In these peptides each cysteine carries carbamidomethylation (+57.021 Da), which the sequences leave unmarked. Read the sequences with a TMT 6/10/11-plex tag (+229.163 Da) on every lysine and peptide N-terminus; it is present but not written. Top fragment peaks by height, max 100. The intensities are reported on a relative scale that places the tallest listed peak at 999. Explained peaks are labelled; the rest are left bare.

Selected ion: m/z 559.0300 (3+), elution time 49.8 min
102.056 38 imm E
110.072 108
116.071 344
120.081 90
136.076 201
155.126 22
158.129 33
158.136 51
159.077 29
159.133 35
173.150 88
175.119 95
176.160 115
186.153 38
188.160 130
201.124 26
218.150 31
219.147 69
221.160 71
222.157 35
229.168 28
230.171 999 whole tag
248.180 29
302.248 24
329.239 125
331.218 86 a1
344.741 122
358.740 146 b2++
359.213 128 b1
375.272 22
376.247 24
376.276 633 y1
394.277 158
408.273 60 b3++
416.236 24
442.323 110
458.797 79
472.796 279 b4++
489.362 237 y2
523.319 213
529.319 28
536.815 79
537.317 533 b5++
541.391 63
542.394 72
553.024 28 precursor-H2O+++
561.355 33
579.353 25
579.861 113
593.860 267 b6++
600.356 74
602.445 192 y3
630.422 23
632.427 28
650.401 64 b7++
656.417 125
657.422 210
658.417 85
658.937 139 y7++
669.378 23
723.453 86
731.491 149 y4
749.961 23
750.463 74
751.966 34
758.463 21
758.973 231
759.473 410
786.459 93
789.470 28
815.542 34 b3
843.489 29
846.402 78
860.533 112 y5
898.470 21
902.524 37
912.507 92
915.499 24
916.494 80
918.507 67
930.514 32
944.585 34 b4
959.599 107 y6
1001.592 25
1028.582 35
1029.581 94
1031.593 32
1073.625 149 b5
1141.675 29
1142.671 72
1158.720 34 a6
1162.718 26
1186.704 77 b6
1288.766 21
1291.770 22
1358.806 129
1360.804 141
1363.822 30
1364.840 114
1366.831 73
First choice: EKVEELIK
Confidence in the match: secure, 99%
Other possibilities: none
Precursor mass error: +8.7 ppm; Matched intensity: 44%; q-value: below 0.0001; Organism: Mus musculus

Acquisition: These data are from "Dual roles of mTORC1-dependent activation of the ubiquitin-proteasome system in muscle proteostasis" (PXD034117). Species of origin: Mus musculus. The sample: material: skeletal muscle. The digestion used trypsin. The data come from Q Exactive HF.